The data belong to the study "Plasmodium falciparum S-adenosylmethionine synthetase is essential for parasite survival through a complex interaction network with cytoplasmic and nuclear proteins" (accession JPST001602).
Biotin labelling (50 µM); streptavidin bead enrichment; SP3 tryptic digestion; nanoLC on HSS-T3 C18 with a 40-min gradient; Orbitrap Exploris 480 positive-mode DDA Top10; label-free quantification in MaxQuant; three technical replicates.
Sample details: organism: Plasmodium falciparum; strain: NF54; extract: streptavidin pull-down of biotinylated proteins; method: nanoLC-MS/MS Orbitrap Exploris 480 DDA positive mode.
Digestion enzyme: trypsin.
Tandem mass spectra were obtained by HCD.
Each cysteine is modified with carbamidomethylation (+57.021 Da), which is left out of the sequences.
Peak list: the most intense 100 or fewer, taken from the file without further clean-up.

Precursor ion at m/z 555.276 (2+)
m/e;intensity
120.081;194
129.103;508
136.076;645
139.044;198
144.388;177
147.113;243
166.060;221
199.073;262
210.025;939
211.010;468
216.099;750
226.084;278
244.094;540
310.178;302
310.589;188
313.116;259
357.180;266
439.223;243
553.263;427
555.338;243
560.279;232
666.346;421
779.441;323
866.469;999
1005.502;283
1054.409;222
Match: NESILNEYK (prob. 90%)
Modifications: none; Chemical formula: C48H76N12O18; Theoretical neutral mass: 1108.5401 Da; Share of listed intensity explained: 63%; Cleavages seen: 7 of 8; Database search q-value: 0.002
Annotated peaks: 147.113 [y1], 310.178 [y2], 439.223 [y3], 553.263 [y4], 666.346 [y5], 779.441 [y6], 866.469 [y7], 244.094 [b2], 129.103 [y1-18], 226.084 [b2-18], 313.116 [b3-18], 216.099 [a2], 357.180 [int LNE], 136.076 [imm. Y]